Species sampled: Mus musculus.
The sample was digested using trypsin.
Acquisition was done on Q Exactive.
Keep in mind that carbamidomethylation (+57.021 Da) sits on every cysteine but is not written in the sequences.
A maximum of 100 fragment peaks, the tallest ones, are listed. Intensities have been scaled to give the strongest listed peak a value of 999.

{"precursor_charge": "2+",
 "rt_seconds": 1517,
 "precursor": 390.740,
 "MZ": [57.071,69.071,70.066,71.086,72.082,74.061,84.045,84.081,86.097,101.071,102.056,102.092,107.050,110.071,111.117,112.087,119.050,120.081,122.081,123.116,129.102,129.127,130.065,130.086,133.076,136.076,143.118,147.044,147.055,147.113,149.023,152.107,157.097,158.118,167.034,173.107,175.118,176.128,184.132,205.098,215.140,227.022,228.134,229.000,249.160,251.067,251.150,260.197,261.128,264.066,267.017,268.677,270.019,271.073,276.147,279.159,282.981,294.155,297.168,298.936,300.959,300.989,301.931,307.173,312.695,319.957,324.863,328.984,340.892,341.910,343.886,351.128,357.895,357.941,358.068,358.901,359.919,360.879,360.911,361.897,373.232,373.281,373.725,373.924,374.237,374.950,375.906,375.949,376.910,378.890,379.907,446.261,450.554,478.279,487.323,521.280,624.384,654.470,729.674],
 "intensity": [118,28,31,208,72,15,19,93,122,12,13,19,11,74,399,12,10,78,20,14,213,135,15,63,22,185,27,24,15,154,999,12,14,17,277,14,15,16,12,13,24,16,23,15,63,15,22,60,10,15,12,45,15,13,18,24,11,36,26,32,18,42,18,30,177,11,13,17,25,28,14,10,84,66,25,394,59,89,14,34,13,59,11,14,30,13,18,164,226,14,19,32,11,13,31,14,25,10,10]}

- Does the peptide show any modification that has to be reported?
  None to report.

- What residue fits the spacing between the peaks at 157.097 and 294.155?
  Here the gap is 137.058, a match for histidine (H) with its residue mass of 137.059.

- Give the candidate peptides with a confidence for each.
  #1 GVHINIK, 95%

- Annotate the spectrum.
  immonium V (72.082), immonium K-NH3 (84.081), immonium L/I (86.097), immonium H (110.071), a(2) (129.102), y(1)-NH3 (130.086), y(1) (147.113), b(2) (157.097), y(2) (260.197), b(3)-H2O (276.147), b(3) (294.155), y(5)++ (312.695), y(3) (374.237), y(4) (487.323), b(5) (521.280), y(5) (624.384)

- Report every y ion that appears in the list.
  y1, y2, y3, y4 and y5.

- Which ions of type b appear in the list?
  b2, b3 and b5.